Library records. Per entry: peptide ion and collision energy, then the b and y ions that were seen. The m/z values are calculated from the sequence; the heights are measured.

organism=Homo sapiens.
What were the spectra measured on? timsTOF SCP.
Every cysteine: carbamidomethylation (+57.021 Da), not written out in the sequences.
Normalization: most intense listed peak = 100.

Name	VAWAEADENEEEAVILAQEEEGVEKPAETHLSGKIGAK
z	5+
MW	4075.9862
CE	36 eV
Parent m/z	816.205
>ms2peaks
275.171:57 (y3)
357.192:38 (b3)
388.255:45 (y4)
428.229:85 (b4)
506.301:57 (y10++)
557.272:77 (b5)
628.309:94 (b6)
654.867:100 (y13++)
660.404:52 (y7)
743.336:40 (b7)
773.488:46 (y8)
783.436:61 (y15++)
861.481:72 (y17++)
926.002:46 (y18++)
986.421:50 (b9)
1115.464:32 (b10)

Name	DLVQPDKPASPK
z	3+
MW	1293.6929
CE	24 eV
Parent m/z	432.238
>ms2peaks
244.166:70 (y2)
328.187:90 (b3)
371.708:95 (y7++)
420.235:100 (y8++)
499.287:97 (y5)
533.798:62 (y10++)
627.382:67 (y6)
742.409:76 (y7)
839.462:13 (y8)

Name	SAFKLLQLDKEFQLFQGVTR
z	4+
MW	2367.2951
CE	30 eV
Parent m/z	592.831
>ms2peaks
276.167:47 (y2)
280.661:51 (y5++)
354.195:59 (y6++)
375.235:50 (y3)
432.257:100 (y4)
451.279:20 (b8++)
547.324:31 (b5)
560.315:65 (y5)
637.361:35 (b11++)
660.408:35 (b6)
707.383:18 (y6)
710.895:25 (b12++)
774.925:31 (b13++)
788.466:13 (b7)
831.467:36 (b14++)
854.954:29 (y14++)
905.001:38 (b15++)
948.526:36 (y8)
1016.578:6 (b9)

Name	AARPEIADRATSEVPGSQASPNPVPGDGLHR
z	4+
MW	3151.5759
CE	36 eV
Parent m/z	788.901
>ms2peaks
312.178:34 (y2)
376.196:100 (y7++)
474.257:47 (y9++)
482.283:37 (y4)
490.767:44 (b9++)
526.286:34 (b10++)
531.278:33 (y10++)
579.804:73 (y11++)
597.310:36 (y5)
623.320:55 (y12++)
638.362:18 (b6)
654.332:22 (y6)
684.847:52 (b13++)
722.868:74 (y14++)
734.381:65 (b14++)
751.385:56 (y7)
811.418:62 (b16++)
824.426:43 (b8)
843.421:77 (y17++)
850.453:42 (y8)
854.934:32 (b17++)
918.964:8 (b18++)
947.506:46 (y9)
954.482:66 (b19++)
997.998:46 (b20++)
1051.564:7 (b10)
1158.601:55 (y11)

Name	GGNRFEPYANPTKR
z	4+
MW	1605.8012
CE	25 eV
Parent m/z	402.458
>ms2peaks
251.161:22 (y4++)
266.635:67 (b5++)
303.214:79 (y2)
308.182:97 (y5++)
379.683:51 (b7++)
385.194:22 (b4)
404.262:28 (y3)
425.233:77 (y7++)
461.214:100 (b8++)
473.759:67 (y8++)
501.314:95 (y4)
532.263:49 (b5)
615.357:59 (y5)
661.305:77 (b6)
686.394:60 (y6)
775.397:10 (y13++)
849.458:52 (y7)

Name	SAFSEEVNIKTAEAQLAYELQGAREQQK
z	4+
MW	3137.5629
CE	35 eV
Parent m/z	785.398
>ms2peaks
306.145:37 (b3)
344.690:50 (y5++)
393.177:46 (b4)
472.749:46 (y8++)
522.219:20 (b5)
553.280:28 (b10++)
593.812:51 (y10++)
651.262:16 (b6)
675.344:75 (y11++)
688.374:10 (y5)
750.330:45 (b7)
759.411:31 (y6)
767.405:35 (y13++)
803.391:45 (b15++)
831.434:100 (y14++)
866.952:64 (y15++)
931.474:66 (y16++)
944.491:28 (y8)

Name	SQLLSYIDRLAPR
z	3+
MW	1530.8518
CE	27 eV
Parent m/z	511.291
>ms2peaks
306.701:30 (y5++)
329.182:27 (b3)
343.209:15 (y3)
364.214:5 (y6++)
420.756:60 (y7++)
442.266:4 (b4)
456.293:7 (y4)
502.288:62 (y8++)
545.804:49 (y9++)
602.346:100 (y10++)
612.394:18 (y5)
658.888:74 (y11++)